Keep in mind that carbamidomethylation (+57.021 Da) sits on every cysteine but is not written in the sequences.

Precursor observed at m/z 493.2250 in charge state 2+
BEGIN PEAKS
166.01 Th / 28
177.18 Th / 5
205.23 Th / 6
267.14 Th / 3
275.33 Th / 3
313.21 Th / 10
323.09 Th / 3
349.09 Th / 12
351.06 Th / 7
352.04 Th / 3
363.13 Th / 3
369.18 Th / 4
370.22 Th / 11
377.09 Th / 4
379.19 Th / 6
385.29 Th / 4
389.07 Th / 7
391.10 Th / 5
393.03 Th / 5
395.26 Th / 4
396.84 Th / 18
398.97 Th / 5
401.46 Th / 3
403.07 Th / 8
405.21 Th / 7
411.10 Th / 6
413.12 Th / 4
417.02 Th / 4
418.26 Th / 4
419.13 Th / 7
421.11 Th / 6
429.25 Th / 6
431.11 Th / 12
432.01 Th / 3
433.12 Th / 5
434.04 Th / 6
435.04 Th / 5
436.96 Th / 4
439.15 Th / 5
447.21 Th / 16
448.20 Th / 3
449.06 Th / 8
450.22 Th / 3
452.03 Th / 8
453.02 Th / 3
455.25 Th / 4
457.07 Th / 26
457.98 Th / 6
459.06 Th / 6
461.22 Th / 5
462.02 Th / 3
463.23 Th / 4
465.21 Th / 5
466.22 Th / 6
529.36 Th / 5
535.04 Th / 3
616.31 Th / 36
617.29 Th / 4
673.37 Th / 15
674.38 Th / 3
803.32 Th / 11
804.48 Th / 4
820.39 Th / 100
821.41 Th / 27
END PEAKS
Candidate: DPQFQGFF - moderate, 75%; or HLDSYGFF - very low, 10%
Different peptides fit this precursor.
Measured neutral mass: 984.435 Da
Peak identities (best match):
mz,ion
166.01,y1+
313.21,y2+ or a3+
323.09,b3-H2O+
370.22,y3+
616.31,b5+
617.29,b5+ isotope
673.37,b6+
674.38,b6+ isotope
803.32,b7-NH3+
804.48,b7-NH3+ isotope
820.39,b7+
821.41,b7+ isotope

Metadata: The analysed material came from Schizosaccharomyces pombe OY26. Sample details: strain: oy26; material: whole cell lysate; extract: in-gel digest with AspN. Peptides were generated by digestion with Asp-N. Fragmentation was carried out by CID, with LTQ Orbitrap Elite as the instrument. Expect fragment mass errors of up to 0.5 m/z.